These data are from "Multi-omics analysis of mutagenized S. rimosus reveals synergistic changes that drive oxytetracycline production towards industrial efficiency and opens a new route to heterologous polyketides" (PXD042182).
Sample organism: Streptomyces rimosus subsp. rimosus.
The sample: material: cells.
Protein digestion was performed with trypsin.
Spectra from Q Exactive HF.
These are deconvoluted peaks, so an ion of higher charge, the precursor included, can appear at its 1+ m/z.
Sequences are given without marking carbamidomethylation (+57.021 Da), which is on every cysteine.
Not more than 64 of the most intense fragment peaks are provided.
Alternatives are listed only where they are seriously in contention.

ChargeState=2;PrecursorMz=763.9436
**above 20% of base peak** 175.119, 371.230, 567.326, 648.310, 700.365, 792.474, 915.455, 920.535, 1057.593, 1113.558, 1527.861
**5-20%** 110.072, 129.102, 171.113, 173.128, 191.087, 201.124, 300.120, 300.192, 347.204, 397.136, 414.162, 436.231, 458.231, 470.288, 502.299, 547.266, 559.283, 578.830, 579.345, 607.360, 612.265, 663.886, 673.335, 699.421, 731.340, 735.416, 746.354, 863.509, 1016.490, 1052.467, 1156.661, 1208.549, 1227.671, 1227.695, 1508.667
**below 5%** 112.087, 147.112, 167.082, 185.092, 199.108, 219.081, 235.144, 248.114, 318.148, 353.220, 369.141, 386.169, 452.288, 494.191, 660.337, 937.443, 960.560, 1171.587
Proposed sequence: TVVAVHGAPKPPPTR
Confidence: 0.99
Also possible: none close
Molecular formula: C69H115N21O18
Monoisotopic mass: 1525.8729 Da
Mass error: -0.2 ppm
Matched intensity: 47%
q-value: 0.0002
Protein match: 6-phosphogluconolactonase (pgl2, A0ABY3Z8P6)
Order taken from the database: T1-V2, P9-K10, P11-T14
Interpreted peaks: imm(H) = 110.07; imm(R-NH3) = 112.09; int. VA = 171.11; a2 = 173.13; y1 = 175.12; int. PT = 199.11; b2 = 201.12; b3 = 300.19; b4-H2O = 353.22; b4 = 371.23; b5-H2O = 452.29; y5 = 567.33; y11++ = 578.83; b6 = 607.36; y13++ = 663.89; b8 = 735.42; y7 = 792.47; y8 = 863.51; y9 = 920.54; b10 = 960.56; y10 = 1057.59; y11 = 1156.66; y12 = 1227.70